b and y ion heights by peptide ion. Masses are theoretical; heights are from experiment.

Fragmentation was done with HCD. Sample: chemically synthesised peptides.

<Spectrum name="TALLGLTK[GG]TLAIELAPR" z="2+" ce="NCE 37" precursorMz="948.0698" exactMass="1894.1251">
<peakList>
  <Peak mz="173.0921" intensity="68.99" label="b2"/>
  <Peak mz="175.1190" intensity="11.00" label="y1"/>
  <Peak mz="272.1717" intensity="23.00" label="y2"/>
  <Peak mz="286.1761" intensity="62.01" label="b3"/>
  <Peak mz="343.2088" intensity="31.01" label="y3"/>
  <Peak mz="456.2816" intensity="48.00" label="b5"/>
  <Peak mz="585.3355" intensity="29.00" label="y5"/>
  <Peak mz="698.4196" intensity="31.01" label="y6"/>
  <Peak mz="769.4567" intensity="50.00" label="y7"/>
  <Peak mz="882.5407" intensity="60.99" label="y8"/>
  <Peak mz="912.5513" intensity="4.00" label="b8"/>
  <Peak mz="983.5884" intensity="93.02" label="y9"/>
  <Peak mz="1225.7263" intensity="62.01" label="y10"/>
  <Peak mz="1326.7739" intensity="97.02" label="y11"/>
  <Peak mz="1439.8468" intensity="26.00" label="b13"/>
  <Peak mz="1496.8795" intensity="100.00" label="y13"/>
  <Peak mz="1609.9636" intensity="16.00" label="y14"/>
</peakList>
</Spectrum>

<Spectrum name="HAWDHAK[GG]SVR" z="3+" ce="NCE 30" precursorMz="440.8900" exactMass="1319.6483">
<peakList>
  <Peak mz="175.1190" intensity="30.00" label="y1"/>
  <Peak mz="209.1033" intensity="52.00" label="b2"/>
  <Peak mz="274.1874" intensity="7.00" label="y2"/>
  <Peak mz="324.1379" intensity="48.00" label="b5++"/>
  <Peak mz="337.7008" intensity="9.00" label="y5++"/>
  <Peak mz="359.6564" intensity="7.00" label="b6++"/>
  <Peak mz="361.2194" intensity="35.01" label="y3"/>
  <Peak mz="395.1826" intensity="5.00" label="b3"/>
  <Peak mz="406.2303" intensity="54.00" label="y6++"/>
  <Peak mz="463.7438" intensity="25.00" label="y7++"/>
  <Peak mz="480.7254" intensity="8.00" label="b7++"/>
  <Peak mz="510.2096" intensity="48.00" label="b4"/>
  <Peak mz="556.7834" intensity="40.99" label="y8++"/>
  <Peak mz="592.3020" intensity="100.00" label="y9++"/>
  <Peak mz="603.3573" intensity="62.01" label="y4"/>
  <Peak mz="647.2685" intensity="8.00" label="b5"/>
  <Peak mz="674.3944" intensity="87.99" label="y5"/>
  <Peak mz="811.4533" intensity="15.00" label="y6"/>
  <Peak mz="926.4802" intensity="21.00" label="y7"/>
</peakList>
</Spectrum>

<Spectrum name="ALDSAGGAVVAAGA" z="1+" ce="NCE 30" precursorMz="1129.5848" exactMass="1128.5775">
<peakList>
  <Peak mz="289.1506" intensity="6.00" label="y4"/>
  <Peak mz="300.1554" intensity="5.00" label="b3"/>
  <Peak mz="387.1874" intensity="4.00" label="b4"/>
  <Peak mz="388.2191" intensity="5.00" label="y5"/>
  <Peak mz="458.2245" intensity="7.00" label="b5"/>
  <Peak mz="515.2460" intensity="7.00" label="b6"/>
  <Peak mz="572.2675" intensity="34.01" label="b7"/>
  <Peak mz="643.3046" intensity="100.00" label="b8"/>
  <Peak mz="742.3730" intensity="72.02" label="b9"/>
  <Peak mz="841.4414" intensity="28.00" label="b10"/>
  <Peak mz="912.4785" intensity="17.00" label="b11"/>
  <Peak mz="983.5156" intensity="7.00" label="b12"/>
</peakList>
</Spectrum>

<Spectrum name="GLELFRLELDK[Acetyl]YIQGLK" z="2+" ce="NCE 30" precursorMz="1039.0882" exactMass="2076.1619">
<peakList>
  <Peak mz="147.1128" intensity="56.01" label="y1"/>
  <Peak mz="171.1128" intensity="12.00" label="b2"/>
  <Peak mz="260.1969" intensity="20.00" label="y2"/>
  <Peak mz="300.1554" intensity="18.01" label="b3"/>
  <Peak mz="317.2183" intensity="100.00" label="y3"/>
  <Peak mz="445.2769" intensity="85.01" label="y4"/>
  <Peak mz="558.3610" intensity="48.00" label="y5"/>
  <Peak mz="678.8797" intensity="37.99" label="b11++"/>
  <Peak mz="721.4243" intensity="14.00" label="y6"/>
  <Peak mz="760.4114" intensity="29.00" label="b12++"/>
  <Peak mz="829.4930" intensity="10.00" label="b7"/>
  <Peak mz="889.5142" intensity="38.99" label="y14++"/>
  <Peak mz="891.5298" intensity="77.00" label="y7"/>
  <Peak mz="909.4935" intensity="32.01" label="b15++"/>
  <Peak mz="958.5356" intensity="18.01" label="b8"/>
  <Peak mz="1071.6198" intensity="14.00" label="b9"/>
  <Peak mz="1119.6409" intensity="21.00" label="y9"/>
  <Peak mz="1186.6466" intensity="87.01" label="b10"/>
  <Peak mz="1356.7522" intensity="42.99" label="b11"/>
  <Peak mz="1519.8156" intensity="56.01" label="b12"/>
  <Peak mz="1632.8995" intensity="50.98" label="b13"/>
  <Peak mz="1760.9581" intensity="36.01" label="b14"/>
</peakList>
</Spectrum>

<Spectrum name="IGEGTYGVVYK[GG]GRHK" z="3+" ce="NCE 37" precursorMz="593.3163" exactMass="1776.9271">
<peakList>
  <Peak mz="147.1128" intensity="12.00" label="y1"/>
  <Peak mz="171.1128" intensity="32.01" label="b2"/>
  <Peak mz="284.1717" intensity="10.00" label="y2"/>
  <Peak mz="300.1554" intensity="4.00" label="b3"/>
  <Peak mz="370.2197" intensity="4.00" label="y5++"/>
  <Peak mz="440.2728" intensity="4.00" label="y3"/>
  <Peak mz="451.7514" intensity="11.00" label="y6++"/>
  <Peak mz="497.2943" intensity="46.00" label="y4"/>
  <Peak mz="501.2856" intensity="17.00" label="y7++"/>
  <Peak mz="550.8198" intensity="7.00" label="y8++"/>
  <Peak mz="579.3306" intensity="16.00" label="y9++"/>
  <Peak mz="660.8622" intensity="22.00" label="y10++"/>
  <Peak mz="711.3860" intensity="7.00" label="y11++"/>
  <Peak mz="739.4322" intensity="46.00" label="y5"/>
  <Peak mz="739.8968" intensity="13.00" label="y12++"/>
  <Peak mz="804.4181" intensity="7.00" label="y13++"/>
  <Peak mz="832.9288" intensity="25.00" label="y14++"/>
  <Peak mz="902.4955" intensity="95.02" label="y6"/>
  <Peak mz="1001.5639" intensity="100.00" label="y7"/>
  <Peak mz="1100.6323" intensity="23.00" label="y8"/>
  <Peak mz="1157.6538" intensity="64.01" label="y9"/>
  <Peak mz="1320.7172" intensity="23.00" label="y10"/>
</peakList>
</Spectrum>

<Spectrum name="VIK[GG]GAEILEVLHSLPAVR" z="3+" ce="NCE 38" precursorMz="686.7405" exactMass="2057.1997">
<peakList>
  <Peak mz="175.1190" intensity="39.99" label="y1"/>
  <Peak mz="213.1598" intensity="27.00" label="b2"/>
  <Peak mz="390.2298" intensity="21.00" label="y7++"/>
  <Peak mz="442.2773" intensity="50.98" label="y4"/>
  <Peak mz="455.2976" intensity="22.00" label="b3"/>
  <Peak mz="555.3613" intensity="24.00" label="y5"/>
  <Peak mz="560.8273" intensity="9.00" label="y10++"/>
  <Peak mz="617.3693" intensity="10.00" label="y11++"/>
  <Peak mz="642.3933" intensity="91.99" label="y6"/>
  <Peak mz="673.9114" intensity="11.00" label="y12++"/>
  <Peak mz="712.3988" intensity="15.00" label="b6"/>
  <Peak mz="738.4327" intensity="6.00" label="y13++"/>
  <Peak mz="773.9512" intensity="11.00" label="y14++"/>
  <Peak mz="779.4523" intensity="100.00" label="y7"/>
  <Peak mz="825.4828" intensity="9.00" label="b7"/>
  <Peak mz="892.5363" intensity="70.02" label="y8"/>
  <Peak mz="923.5309" intensity="8.00" label="y16++"/>
  <Peak mz="991.6047" intensity="36.01" label="y9"/>
  <Peak mz="1067.6095" intensity="7.00" label="b9"/>
  <Peak mz="1120.6473" intensity="43.99" label="y10"/>
  <Peak mz="1233.7313" intensity="43.99" label="y11"/>
  <Peak mz="1346.8154" intensity="9.00" label="y12"/>
</peakList>
</Spectrum>

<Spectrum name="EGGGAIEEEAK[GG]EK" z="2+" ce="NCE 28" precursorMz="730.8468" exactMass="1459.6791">
<peakList>
  <Peak mz="147.1128" intensity="5.00" label="y1"/>
  <Peak mz="187.0713" intensity="1.00" label="b2"/>
  <Peak mz="276.1554" intensity="7.00" label="y2"/>
  <Peak mz="301.1143" intensity="4.00" label="b4"/>
  <Peak mz="372.1514" intensity="23.00" label="b5"/>
  <Peak mz="485.2354" intensity="10.00" label="b6"/>
  <Peak mz="518.2933" intensity="10.00" label="y3"/>
  <Peak mz="545.2748" intensity="4.00" label="y8++"/>
  <Peak mz="580.7933" intensity="1.00" label="y9++"/>
  <Peak mz="589.3304" intensity="15.00" label="y4"/>
  <Peak mz="609.3041" intensity="4.00" label="y10++"/>
  <Peak mz="614.2780" intensity="3.00" label="b7"/>
  <Peak mz="637.8148" intensity="8.00" label="y11++"/>
  <Peak mz="666.3255" intensity="6.00" label="y12++"/>
  <Peak mz="718.3730" intensity="21.00" label="y5"/>
  <Peak mz="743.3206" intensity="2.00" label="b8"/>
  <Peak mz="847.4156" intensity="37.01" label="y6"/>
  <Peak mz="872.3632" intensity="1.00" label="b9"/>
  <Peak mz="943.4003" intensity="2.00" label="b10"/>
  <Peak mz="976.4582" intensity="100.00" label="y7"/>
  <Peak mz="1089.5422" intensity="43.99" label="y8"/>
  <Peak mz="1160.5793" intensity="7.00" label="y9"/>
  <Peak mz="1185.5382" intensity="2.00" label="b11"/>
  <Peak mz="1217.6008" intensity="3.00" label="y10"/>
  <Peak mz="1274.6223" intensity="2.00" label="y11"/>
  <Peak mz="1314.5808" intensity="1.00" label="b12"/>
</peakList>
</Spectrum>

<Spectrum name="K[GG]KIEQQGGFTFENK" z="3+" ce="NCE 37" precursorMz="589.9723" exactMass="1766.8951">
<peakList>
  <Peak mz="147.1128" intensity="33.01" label="y1"/>
  <Peak mz="261.1557" intensity="100.00" label="y2"/>
  <Peak mz="371.2401" intensity="29.00" label="b2"/>
  <Peak mz="390.1983" intensity="37.99" label="y3"/>
  <Peak mz="484.3242" intensity="12.00" label="b3"/>
  <Peak mz="537.2667" intensity="74.02" label="y4"/>
  <Peak mz="613.3668" intensity="17.00" label="b4"/>
  <Peak mz="638.3144" intensity="72.02" label="y5"/>
  <Peak mz="741.4254" intensity="20.00" label="b5"/>
  <Peak mz="785.3828" intensity="22.00" label="y6"/>
  <Peak mz="842.4043" intensity="22.00" label="y7"/>
  <Peak mz="899.4258" intensity="68.02" label="y8"/>
  <Peak mz="983.5269" intensity="10.00" label="b8"/>
</peakList>
</Spectrum>

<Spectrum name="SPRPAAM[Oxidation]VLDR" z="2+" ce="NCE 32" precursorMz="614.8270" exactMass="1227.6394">
<peakList>
  <Peak mz="175.1190" intensity="100.00" label="y1"/>
  <Peak mz="185.0921" intensity="7.00" label="b2"/>
  <Peak mz="290.1459" intensity="3.00" label="y2"/>
  <Peak mz="341.1932" intensity="34.01" label="b3"/>
  <Peak mz="364.1814" intensity="5.00" label="b7++"/>
  <Peak mz="413.7156" intensity="5.00" label="b8++"/>
  <Peak mz="444.7340" intensity="6.00" label="y8++"/>
  <Peak mz="509.2831" intensity="3.00" label="b5"/>
  <Peak mz="522.7845" intensity="9.00" label="y9++"/>
  <Peak mz="571.3110" intensity="4.00" label="y10++"/>
  <Peak mz="580.3202" intensity="4.00" label="b6"/>
  <Peak mz="727.3556" intensity="6.00" label="b7"/>
  <Peak mz="826.4240" intensity="5.00" label="b8"/>
  <Peak mz="888.4608" intensity="35.01" label="y8"/>
  <Peak mz="1054.5350" intensity="32.01" label="b10"/>
</peakList>
</Spectrum>

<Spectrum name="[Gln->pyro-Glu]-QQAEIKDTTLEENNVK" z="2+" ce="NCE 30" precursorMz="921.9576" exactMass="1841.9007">
<peakList>
  <Peak mz="147.1128" intensity="30.00" label="y1"/>
  <Peak mz="240.0979" intensity="29.00" label="b2"/>
  <Peak mz="246.1812" intensity="18.99" label="y2"/>
  <Peak mz="311.1350" intensity="77.00" label="b3"/>
  <Peak mz="360.2242" intensity="16.00" label="y3"/>
  <Peak mz="440.1776" intensity="100.00" label="b4"/>
  <Peak mz="474.2671" intensity="18.01" label="y4"/>
  <Peak mz="553.2617" intensity="22.00" label="b5"/>
  <Peak mz="603.3097" intensity="18.99" label="y5"/>
  <Peak mz="645.8304" intensity="25.00" label="y11++"/>
  <Peak mz="702.3724" intensity="30.00" label="y12++"/>
  <Peak mz="732.3522" intensity="23.00" label="y6"/>
  <Peak mz="766.8937" intensity="5.00" label="y13++"/>
  <Peak mz="796.3835" intensity="25.00" label="b7"/>
  <Peak mz="799.3707" intensity="20.00" label="b14++"/>
  <Peak mz="802.4123" intensity="5.00" label="y14++"/>
  <Peak mz="845.4363" intensity="17.00" label="y7"/>
  <Peak mz="848.9048" intensity="24.00" label="b15++"/>
  <Peak mz="897.4312" intensity="12.00" label="b8"/>
  <Peak mz="946.4840" intensity="20.00" label="y8"/>
  <Peak mz="998.4789" intensity="9.00" label="b9"/>
  <Peak mz="1047.5317" intensity="32.01" label="y9"/>
  <Peak mz="1111.5630" intensity="9.00" label="b10"/>
  <Peak mz="1162.5586" intensity="68.99" label="y10"/>
  <Peak mz="1240.6056" intensity="9.00" label="b11"/>
  <Peak mz="1290.6536" intensity="54.98" label="y11"/>
  <Peak mz="1369.6482" intensity="11.00" label="b12"/>
  <Peak mz="1403.7377" intensity="13.00" label="y12"/>
  <Peak mz="1597.7340" intensity="10.00" label="b14"/>
</peakList>
</Spectrum>